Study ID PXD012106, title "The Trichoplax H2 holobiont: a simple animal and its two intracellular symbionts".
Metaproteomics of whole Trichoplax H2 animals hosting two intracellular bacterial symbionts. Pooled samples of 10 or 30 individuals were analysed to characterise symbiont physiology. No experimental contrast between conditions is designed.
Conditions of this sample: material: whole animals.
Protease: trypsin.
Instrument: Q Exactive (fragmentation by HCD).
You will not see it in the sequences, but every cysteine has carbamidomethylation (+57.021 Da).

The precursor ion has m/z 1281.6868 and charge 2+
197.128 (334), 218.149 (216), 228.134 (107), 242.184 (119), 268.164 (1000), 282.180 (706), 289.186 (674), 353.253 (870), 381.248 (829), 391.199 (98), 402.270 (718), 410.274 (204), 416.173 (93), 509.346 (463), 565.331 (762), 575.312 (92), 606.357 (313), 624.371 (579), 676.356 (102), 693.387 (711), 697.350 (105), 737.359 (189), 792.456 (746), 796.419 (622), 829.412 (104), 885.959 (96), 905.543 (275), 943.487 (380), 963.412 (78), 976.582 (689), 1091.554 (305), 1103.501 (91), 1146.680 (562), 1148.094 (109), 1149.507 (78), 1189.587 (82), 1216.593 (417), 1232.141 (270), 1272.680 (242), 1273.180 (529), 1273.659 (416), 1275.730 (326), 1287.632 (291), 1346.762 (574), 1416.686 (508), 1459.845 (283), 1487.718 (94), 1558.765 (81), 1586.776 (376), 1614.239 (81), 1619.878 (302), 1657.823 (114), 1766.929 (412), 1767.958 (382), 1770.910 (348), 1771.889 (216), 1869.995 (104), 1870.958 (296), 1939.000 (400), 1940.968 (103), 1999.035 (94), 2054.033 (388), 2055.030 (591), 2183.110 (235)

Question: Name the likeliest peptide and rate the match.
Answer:
1. VPAIKDGDFCLAEGIAIVQYLAAK | 0.99

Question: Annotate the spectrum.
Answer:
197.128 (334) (b2), 218.149 (216) (y2), 228.134 (107) (internal VQ), 242.184 (119) (internal IK), 268.164 (1000) (b3), 282.180 (706) (internal PAI), 289.186 (674) (y3), 353.253 (870) (a4), 381.248 (829) (b4), 391.199 (98) (?), 402.270 (718) (y4), 410.274 (204) (internal PAIK), 416.173 (93) (internal KDGD), 509.346 (463) (b5), 565.331 (762) (y5), 575.312 (92) (?), 606.357 (313) (b6-H2O), 624.371 (579) (b6), 676.356 (102) (y6-NH3), 693.387 (711) (y6), 697.350 (105) (?), 737.359 (189) (b14^2), 792.456 (746) (y7), 796.419 (622) (b8), 829.412 (104) (b16^2), 885.959 (96) (b17^2), 905.543 (275) (y8), 943.487 (380) (b9), 963.412 (78) (?), 976.582 (689) (y9), 1091.554 (305) (y20^2), 1103.501 (91) (b10), 1146.680 (562) (y11), 1148.094 (109) (y21^2), 1149.507 (78) (?), 1189.587 (82) (?), 1216.593 (417) (b11), 1232.141 (270) (y23^2), 1272.680 (242) (precursor-H2O^2), 1273.180 (529) (precursor-NH3^2), 1273.659 (416) (?), 1275.730 (326) (y12), 1287.632 (291) (b12), 1346.762 (574) (y13), 1416.686 (508) (b13), 1459.845 (283) (y14), 1487.718 (94) (?), 1558.765 (81) (?), 1586.776 (376) (b15), 1614.239 (81) (?), 1619.878 (302) (y15), 1657.823 (114) (b16), 1766.929 (412) (y16), 1767.958 (382) (?), 1770.910 (348) (b17), 1771.889 (216) (?), 1869.995 (104) (b18), 1870.958 (296) (?), 1939.000 (400) (y18), 1940.968 (103) (?), 1999.035 (94) (?), 2054.033 (388) (y19), 2055.030 (591) (y19 iso1), 2183.110 (235) (?)

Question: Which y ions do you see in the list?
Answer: y2, y3, y4, y5, y6, y7, y8, y9, y11, y12, y13, y14, y15, y16, y18, y19, y20, y21 and y23.

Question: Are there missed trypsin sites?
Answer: missed=1; after K5.

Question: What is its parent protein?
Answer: glutathione transferase (TRIADDRAFT_59204, B3S557, Trichoplax adhaerens), residues 55 to 78 (not unique: other genes encoding it, 1).